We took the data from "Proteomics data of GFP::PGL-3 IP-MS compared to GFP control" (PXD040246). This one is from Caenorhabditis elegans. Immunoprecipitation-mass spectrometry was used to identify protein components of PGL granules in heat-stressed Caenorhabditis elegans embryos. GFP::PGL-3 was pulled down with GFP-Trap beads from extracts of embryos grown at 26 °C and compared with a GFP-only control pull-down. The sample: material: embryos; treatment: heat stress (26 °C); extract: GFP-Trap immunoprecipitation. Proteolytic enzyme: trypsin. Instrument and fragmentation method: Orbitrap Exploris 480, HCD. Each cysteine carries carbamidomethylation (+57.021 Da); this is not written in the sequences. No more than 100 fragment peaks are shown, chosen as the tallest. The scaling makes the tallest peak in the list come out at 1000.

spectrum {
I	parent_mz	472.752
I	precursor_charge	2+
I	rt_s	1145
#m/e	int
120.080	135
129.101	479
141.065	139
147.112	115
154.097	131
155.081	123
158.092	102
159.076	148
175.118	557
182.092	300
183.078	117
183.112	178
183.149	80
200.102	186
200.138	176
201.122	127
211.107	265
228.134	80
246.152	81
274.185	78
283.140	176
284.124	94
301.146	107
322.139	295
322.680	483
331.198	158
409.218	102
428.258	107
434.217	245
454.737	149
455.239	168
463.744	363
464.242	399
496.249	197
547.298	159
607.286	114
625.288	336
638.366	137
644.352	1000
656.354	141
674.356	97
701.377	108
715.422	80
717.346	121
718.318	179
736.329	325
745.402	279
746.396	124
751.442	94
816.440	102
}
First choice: QATPLVCR [0.98]
Mods: only the fixed ones; Molecular formula: C39H69N13O12S; Monoisotopic mass: 943.4909 Da; Explained intensity: 47%; Bonds covered: 6 of 7; From protein: Serine/threonine-protein kinase sel-5 (sel-5, G5ECQ3); Protein positions: 872-879; Measured neutral mass: 943.489 Da; Order not fixed by the main ion series: V6-C7
Ions assigned:
y1-NH3 158.092
y1 175.118
b2-H2O 182.092
b2-NH3 183.078
b2 200.102
b3-H2O 283.140
b3-NH3 284.124
b3 301.146
y5²⁺ 322.680
y3 434.217
parent-H2O²⁺ 463.744
parent-NH3²⁺ 464.242
y4 547.298
y5 644.352
y6 745.402
y7 816.440